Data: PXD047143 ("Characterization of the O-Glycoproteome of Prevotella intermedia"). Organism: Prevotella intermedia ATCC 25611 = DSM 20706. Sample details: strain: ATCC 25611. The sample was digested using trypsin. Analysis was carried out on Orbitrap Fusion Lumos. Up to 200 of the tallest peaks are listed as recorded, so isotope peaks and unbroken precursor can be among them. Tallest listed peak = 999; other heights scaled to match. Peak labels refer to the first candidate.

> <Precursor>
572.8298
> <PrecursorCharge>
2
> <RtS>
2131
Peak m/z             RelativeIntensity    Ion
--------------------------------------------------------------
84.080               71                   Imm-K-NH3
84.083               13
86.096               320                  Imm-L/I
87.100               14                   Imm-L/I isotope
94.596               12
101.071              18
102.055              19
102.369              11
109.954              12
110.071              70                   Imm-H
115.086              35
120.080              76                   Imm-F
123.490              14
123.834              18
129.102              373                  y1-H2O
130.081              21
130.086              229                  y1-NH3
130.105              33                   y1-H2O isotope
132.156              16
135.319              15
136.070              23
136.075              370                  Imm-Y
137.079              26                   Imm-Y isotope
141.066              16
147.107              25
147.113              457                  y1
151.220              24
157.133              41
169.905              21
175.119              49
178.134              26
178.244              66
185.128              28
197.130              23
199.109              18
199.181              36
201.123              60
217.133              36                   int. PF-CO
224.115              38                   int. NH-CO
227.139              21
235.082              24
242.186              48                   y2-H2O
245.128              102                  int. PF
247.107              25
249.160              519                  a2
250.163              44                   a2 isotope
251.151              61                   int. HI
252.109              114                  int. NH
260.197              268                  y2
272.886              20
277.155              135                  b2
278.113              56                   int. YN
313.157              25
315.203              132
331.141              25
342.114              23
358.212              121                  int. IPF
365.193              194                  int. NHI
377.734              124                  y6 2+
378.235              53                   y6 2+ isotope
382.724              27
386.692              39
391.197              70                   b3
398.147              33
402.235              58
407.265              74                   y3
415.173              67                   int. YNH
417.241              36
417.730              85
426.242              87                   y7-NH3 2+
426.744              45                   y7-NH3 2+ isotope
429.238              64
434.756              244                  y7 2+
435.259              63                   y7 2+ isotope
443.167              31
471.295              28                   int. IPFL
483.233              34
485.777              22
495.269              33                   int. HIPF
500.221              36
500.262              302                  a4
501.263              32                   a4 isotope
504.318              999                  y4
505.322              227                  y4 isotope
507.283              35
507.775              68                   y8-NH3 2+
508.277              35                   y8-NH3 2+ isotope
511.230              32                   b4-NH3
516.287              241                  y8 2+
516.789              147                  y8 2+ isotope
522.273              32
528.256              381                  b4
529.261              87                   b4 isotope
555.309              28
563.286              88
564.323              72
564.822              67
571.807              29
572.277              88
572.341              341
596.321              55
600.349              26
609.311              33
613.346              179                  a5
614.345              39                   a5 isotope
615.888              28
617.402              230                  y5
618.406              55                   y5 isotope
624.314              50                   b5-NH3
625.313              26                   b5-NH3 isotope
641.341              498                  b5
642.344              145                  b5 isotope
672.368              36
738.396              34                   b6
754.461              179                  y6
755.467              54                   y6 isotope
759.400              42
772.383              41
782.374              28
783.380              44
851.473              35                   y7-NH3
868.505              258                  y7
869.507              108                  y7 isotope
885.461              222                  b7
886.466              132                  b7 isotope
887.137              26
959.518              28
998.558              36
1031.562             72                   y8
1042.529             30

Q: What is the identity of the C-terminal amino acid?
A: K, lysine.

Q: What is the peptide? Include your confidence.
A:
1. LYNHIPFLK: very high, 99%